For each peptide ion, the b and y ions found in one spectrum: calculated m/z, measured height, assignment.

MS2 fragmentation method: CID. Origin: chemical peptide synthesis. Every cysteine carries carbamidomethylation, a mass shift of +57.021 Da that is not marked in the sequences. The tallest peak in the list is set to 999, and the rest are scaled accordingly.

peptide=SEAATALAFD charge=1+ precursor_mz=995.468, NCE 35
<peaks>
359.156 (13) (b4)
465.234 (13) (y4)
531.241 (118) (b6)
536.271 (26) (y5)
637.319 (79) (y6)
644.325 (276) (b7)
708.356 (26) (y7)
715.362 (670) (b8)
779.393 (39) (y8)
862.430 (999) (b9)
908.436 (13) (y9)
</peaks>

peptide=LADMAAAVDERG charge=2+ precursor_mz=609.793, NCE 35
<peaks>
185.128 (20) (b2)
232.140 (30) (y2)
300.155 (120) (b3)
359.180 (50) (y7²⁺)
361.183 (110) (y3)
431.196 (60) (b4)
460.219 (50) (y9²⁺)
476.210 (559) (y4)
502.233 (330) (b5)
517.732 (100) (y10²⁺)
553.251 (70) (y11²⁺)
572.277 (999) (b11²⁺)
573.270 (849) (b6)
575.278 (490) (y5)
644.307 (340) (b7)
646.315 (559) (y6)
717.353 (579) (y7)
743.376 (430) (b8)
788.390 (260) (y8)
858.403 (120) (b9)
919.430 (80) (y9)
987.445 (30) (b10)
1034.457 (150) (y10)
</peaks>

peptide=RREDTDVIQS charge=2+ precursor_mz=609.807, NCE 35
<peaks>
234.108 (70) (y2)
313.210 (150) (b2)
347.193 (20) (y3)
387.180 (739) (b6²⁺)
436.715 (240) (b7²⁺)
446.261 (30) (y4)
493.257 (260) (b8²⁺)
531.757 (40) (y9²⁺)
557.279 (999) (b4)
561.288 (80) (y5)
662.336 (60) (y6)
773.354 (170) (b6)
777.362 (40) (y7)
872.422 (40) (b7)
985.506 (20) (b8)
</peaks>

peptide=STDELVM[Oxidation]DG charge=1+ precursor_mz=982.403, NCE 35
<peaks>
338.102 (100) (y3)
433.157 (40) (b4)
437.170 (260) (y4)
546.241 (230) (b5)
550.254 (160) (y5)
645.309 (809) (b6)
679.297 (70) (y6)
792.344 (609) (b7)
794.324 (100) (y7)
907.371 (999) (b8)
</peaks>

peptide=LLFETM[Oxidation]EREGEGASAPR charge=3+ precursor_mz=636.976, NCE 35
<peaks>
227.175 (60) (b2)
343.209 (30) (y3)
344.175 (10) (y7²⁺)
374.244 (20) (b3)
430.241 (80) (y4)
501.278 (30) (y5)
503.286 (20) (b4)
515.257 (40) (y10²⁺)
518.760 (20) (b8²⁺)
558.299 (120) (y6)
579.779 (70) (y11²⁺)
583.282 (30) (b9²⁺)
604.334 (20) (b5)
611.792 (30) (b10²⁺)
653.296 (30) (y12²⁺)
676.314 (130) (b11²⁺)
687.342 (20) (y7)
703.820 (160) (y13²⁺)
704.824 (60) (b12²⁺)
740.343 (70) (b13²⁺)
744.363 (30) (y8)
751.370 (10) (b6)
768.341 (110) (y14²⁺)
783.859 (10) (b14²⁺)
841.876 (999) (y15²⁺)
873.406 (10) (y9)
898.418 (50) (y16²⁺)
</peaks>

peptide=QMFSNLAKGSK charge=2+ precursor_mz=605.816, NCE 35
<peaks>
234.145 (66) (y2)
245.653 (53) (y5²⁺)
260.106 (131) (b2)
291.166 (355) (y3)
302.195 (26) (y6²⁺)
359.216 (53) (y7²⁺)
402.732 (158) (y8²⁺)
407.175 (223) (b3)
419.261 (237) (y4)
460.737 (26) (b8²⁺)
476.267 (394) (y9²⁺)
489.247 (66) (b9²⁺)
490.298 (329) (y5)
494.207 (53) (b4)
532.763 (223) (b10²⁺)
541.787 (394) (y10²⁺)
717.425 (276) (y7)
721.334 (66) (b6)
792.371 (171) (b7)
804.457 (539) (y8)
920.466 (92) (b8)
951.526 (999) (y9)
977.487 (26) (b9)
1064.519 (184) (b10)
1082.566 (118) (y10)
</peaks>

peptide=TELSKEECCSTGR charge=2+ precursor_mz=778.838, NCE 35
<peaks>
231.098 (70) (b2)
232.140 (20) (y2)
333.188 (30) (y3)
344.182 (50) (b3)
344.679 (20) (b6²⁺)
420.220 (80) (y4)
431.214 (60) (b4)
559.309 (40) (b5)
563.734 (240) (y9²⁺)
569.231 (20) (b9²⁺)
580.251 (130) (y5)
607.250 (410) (y10²⁺)
663.792 (899) (y11²⁺)
688.351 (150) (b6)
691.782 (10) (b12²⁺)
728.314 (80) (y12²⁺)
740.281 (330) (y6)
817.394 (100) (b7)
869.324 (579) (y7)
977.424 (40) (b8)
998.367 (999) (y8)
1126.462 (220) (y9)
1137.455 (20) (b9)
1213.494 (270) (y10)
1224.487 (20) (b10)
1325.535 (20) (b11)
1326.578 (90) (y11)
1382.556 (20) (b12)
</peaks>

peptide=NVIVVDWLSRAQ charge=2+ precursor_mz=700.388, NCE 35
<peaks>
214.119 (37) (b2)
218.114 (85) (y2)
327.203 (134) (b3)
374.215 (999) (y3)
426.271 (97) (b4)
438.222 (24) (y7²⁺)
461.247 (755) (y4)
525.340 (122) (b5)
537.291 (49) (y9²⁺)
574.331 (268) (y5)
591.835 (146) (b10²⁺)
593.833 (195) (y10²⁺)
627.354 (682) (b11²⁺)
640.366 (171) (b6)
643.367 (110) (y11²⁺)
760.410 (85) (y6)
826.446 (146) (b7)
875.437 (171) (y7)
939.530 (585) (b8)
974.505 (158) (y8)
1026.562 (901) (b9)
1073.574 (134) (y9)
1182.663 (463) (b10)
1186.658 (97) (y10)
1253.700 (451) (b11)
</peaks>

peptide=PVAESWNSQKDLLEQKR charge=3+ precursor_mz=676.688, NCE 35
<peaks>
197.128 (15) (b2)
268.166 (31) (b3)
393.745 (31) (y6²⁺)
397.208 (31) (b4)
431.272 (46) (y3)
451.259 (15) (y7²⁺)
515.306 (15) (y8²⁺)
560.315 (77) (y4)
621.791 (77) (b11²⁺)
622.852 (31) (y10²⁺)
772.913 (92) (y12²⁺)
786.483 (77) (y6)
799.396 (31) (b14²⁺)
816.429 (369) (y13²⁺)
863.426 (31) (b15²⁺)
880.950 (154) (y14²⁺)
901.510 (61) (y7)
916.469 (999) (y15²⁺)
927.473 (31) (b16²⁺)
966.003 (277) (y16²⁺)
1029.605 (15) (y8)
</peaks>

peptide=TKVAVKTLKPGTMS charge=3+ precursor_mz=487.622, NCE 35
<peaks>
230.150 (140) (b2)
237.090 (50) (y2)
250.166 (20) (b5²⁺)
314.213 (40) (b6²⁺)
329.218 (90) (b3)
338.138 (10) (y3)
364.737 (40) (b7²⁺)
367.199 (30) (y7²⁺)
395.159 (20) (y4)
400.255 (100) (b4)
417.723 (110) (y8²⁺)
421.279 (240) (b8²⁺)
481.771 (60) (y9²⁺)
492.212 (50) (y5)
499.324 (160) (b5)
531.305 (30) (y10²⁺)
533.853 (60) (b10²⁺)
562.364 (50) (b11²⁺)
566.823 (100) (y11²⁺)
612.887 (70) (b12²⁺)
616.358 (999) (y12²⁺)
620.307 (130) (y6)
627.419 (230) (b6)
678.408 (210) (b13²⁺)
680.405 (40) (y13²⁺)
728.466 (130) (b7)
733.391 (130) (y7)
834.439 (110) (y8)
841.551 (20) (b8)
</peaks>

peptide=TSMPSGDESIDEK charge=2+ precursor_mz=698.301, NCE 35
<peaks>
276.155 (50) (y2)
320.127 (20) (b3)
391.182 (40) (y3)
504.212 (20) (b5)
538.741 (849) (y10²⁺)
591.298 (40) (y5)
604.261 (799) (y11²⁺)
647.777 (10) (y12²⁺)
676.261 (20) (b7)
720.341 (40) (y6)
805.303 (10) (b8)
835.368 (20) (y7)
892.335 (70) (b9)
979.421 (70) (y9)
1005.419 (20) (b10)
1076.474 (999) (y10)
1120.446 (50) (b11)
1207.515 (50) (y11)
1249.489 (10) (b12)
</peaks>

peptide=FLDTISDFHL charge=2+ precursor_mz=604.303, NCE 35
<peaks>
261.160 (360) (b2)
269.161 (120) (y2)
366.190 (20) (y6²⁺)
376.187 (220) (b3)
416.229 (380) (y3)
416.714 (60) (y7²⁺)
474.227 (340) (y8²⁺)
477.234 (150) (b4)
530.769 (230) (y9²⁺)
531.256 (150) (y4)
538.756 (999) (b9²⁺)
590.318 (440) (b5)
618.288 (679) (y5)
677.350 (50) (b6)
731.372 (270) (y6)
792.377 (50) (b7)
832.420 (210) (y7)
939.446 (20) (b8)
947.447 (759) (y8)
1060.531 (30) (y9)
1076.505 (80) (b9)
</peaks>